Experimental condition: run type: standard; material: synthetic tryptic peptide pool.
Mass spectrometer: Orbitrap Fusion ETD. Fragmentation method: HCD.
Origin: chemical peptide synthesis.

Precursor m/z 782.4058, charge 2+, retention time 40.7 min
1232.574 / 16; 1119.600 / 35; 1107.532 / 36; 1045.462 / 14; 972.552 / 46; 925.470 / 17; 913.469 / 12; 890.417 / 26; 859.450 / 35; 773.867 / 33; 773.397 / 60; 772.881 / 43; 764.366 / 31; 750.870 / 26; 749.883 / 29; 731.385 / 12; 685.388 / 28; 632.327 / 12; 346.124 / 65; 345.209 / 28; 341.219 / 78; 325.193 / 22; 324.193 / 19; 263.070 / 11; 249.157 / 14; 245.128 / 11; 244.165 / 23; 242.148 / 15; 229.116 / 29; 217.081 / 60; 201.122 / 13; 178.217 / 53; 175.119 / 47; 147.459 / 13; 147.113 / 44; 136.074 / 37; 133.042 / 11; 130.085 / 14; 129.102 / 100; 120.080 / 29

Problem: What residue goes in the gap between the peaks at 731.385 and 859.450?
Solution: Gap: 128.065 | Match: glutamine (Q) | Residue mass: 128.059

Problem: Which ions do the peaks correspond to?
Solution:
129.10: y1-H2O
341.22: y3
346.12: b3
773.40: parent-H2O^2+
217.08: b2
972.55: y8
147.11: y1
136.07: imm(Y)
1119.60: y9
859.45: y7
773.87: parent-NH3^2+
120.08: imm(F)
229.12: int. EV
244.17: y2
324.19: y3-NH3
242.15: int. LQ
130.09: y1-NH3
201.12: int. EV-CO
632.33: y5
731.39: y6

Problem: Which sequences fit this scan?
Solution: {"SEEVFLQVQYPPK": "very strong, 99%"}

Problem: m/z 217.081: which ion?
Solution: The ion b2 accounts for m/z 217.081: the first 2 residues (SE), charge 1+.